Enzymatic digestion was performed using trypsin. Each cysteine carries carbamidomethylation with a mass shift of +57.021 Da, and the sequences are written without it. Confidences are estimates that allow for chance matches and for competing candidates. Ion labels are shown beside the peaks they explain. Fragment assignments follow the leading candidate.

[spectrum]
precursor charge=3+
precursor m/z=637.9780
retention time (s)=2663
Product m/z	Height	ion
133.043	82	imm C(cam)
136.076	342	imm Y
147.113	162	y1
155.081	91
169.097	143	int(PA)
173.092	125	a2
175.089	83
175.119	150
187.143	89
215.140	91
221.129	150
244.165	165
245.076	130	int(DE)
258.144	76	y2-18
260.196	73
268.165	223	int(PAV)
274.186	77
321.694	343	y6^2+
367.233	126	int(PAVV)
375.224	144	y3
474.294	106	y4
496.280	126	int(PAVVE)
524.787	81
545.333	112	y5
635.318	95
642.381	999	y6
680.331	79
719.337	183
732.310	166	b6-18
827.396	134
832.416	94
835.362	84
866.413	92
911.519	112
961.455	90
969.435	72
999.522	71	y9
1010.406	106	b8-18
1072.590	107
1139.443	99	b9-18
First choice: EACNKFYDELPAVVEK (prob. 90%)
Formula: C85H130N20O28S
Monoisotopic mass: 1910.9084 Da
Mass error: +2.0 ppm
Bond coverage: 6 of 15